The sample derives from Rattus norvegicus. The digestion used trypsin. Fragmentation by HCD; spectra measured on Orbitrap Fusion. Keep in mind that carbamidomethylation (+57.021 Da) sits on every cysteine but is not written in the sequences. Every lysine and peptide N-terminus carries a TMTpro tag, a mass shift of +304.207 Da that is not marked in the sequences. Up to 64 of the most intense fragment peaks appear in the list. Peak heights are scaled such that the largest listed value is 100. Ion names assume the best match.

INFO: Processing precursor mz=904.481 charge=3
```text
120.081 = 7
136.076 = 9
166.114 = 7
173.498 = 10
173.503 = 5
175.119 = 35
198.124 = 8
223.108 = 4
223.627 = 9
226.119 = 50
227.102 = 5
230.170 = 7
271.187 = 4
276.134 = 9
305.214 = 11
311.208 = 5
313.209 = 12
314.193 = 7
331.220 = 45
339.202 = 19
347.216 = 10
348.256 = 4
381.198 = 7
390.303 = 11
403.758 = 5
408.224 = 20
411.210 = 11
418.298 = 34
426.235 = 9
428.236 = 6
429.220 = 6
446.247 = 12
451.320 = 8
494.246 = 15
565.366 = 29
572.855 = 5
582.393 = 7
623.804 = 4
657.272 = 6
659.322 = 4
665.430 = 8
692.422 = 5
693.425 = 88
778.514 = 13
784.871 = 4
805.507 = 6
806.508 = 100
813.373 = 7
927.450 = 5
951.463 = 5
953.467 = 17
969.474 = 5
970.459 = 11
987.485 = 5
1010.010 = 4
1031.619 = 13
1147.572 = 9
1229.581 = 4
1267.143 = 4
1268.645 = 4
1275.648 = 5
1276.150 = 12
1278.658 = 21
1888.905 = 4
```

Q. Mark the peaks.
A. 175.119 y1 +R, 331.220 y2 +R, 166.114 y2^2, 446.247 y3 +D, 223.627 y3^2, 381.198 y6^2 +LSD, 987.485 y8 +PE, 494.246 y8^2, 623.804 y11^2 +STA, 659.322 y12^2 +A, 953.467 y17^2, 1010.010 y18^2 +I, 1147.572 y20^2 +FQ, 418.298 b1 +L, 565.366 b2 +F, 693.425 b3 +Q, 806.508 b4 +I, 1031.619 b6 +PQ, 313.209 y2-H2O, 314.193 y2-NH3, 428.236 y3-H2O, 429.220 y3-NH3, 969.474 y8-H2O, 970.459 y8-NH3, 1229.581 y11-NH3, 1888.905 y17-NH3, 390.303 a1, 665.430 a3, 778.514 a4, 198.124 int PQ-CO, 226.119 int PQ, 227.102 int PE, 276.134 int FQ, 339.202 int QIP, 426.235 int PQIS, 657.272 int PELSDD, 120.081 imm. F, 136.076 imm. Y, 305.214 tag ion

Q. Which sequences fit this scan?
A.
  LFQIPQISYASTAPELSDDRR: almost certain, 99%

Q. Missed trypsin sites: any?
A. Total missed: 1 (after R20).

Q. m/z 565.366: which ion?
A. Ion b2 is the peak at m/z 565.366: the first 2 residues (LF), charge 1+.

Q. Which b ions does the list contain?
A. b1, b2, b3, b4 and b6.

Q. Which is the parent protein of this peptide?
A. Metabotropic glutamate receptor 7 (Grm7, P35400), residues 171 to 191.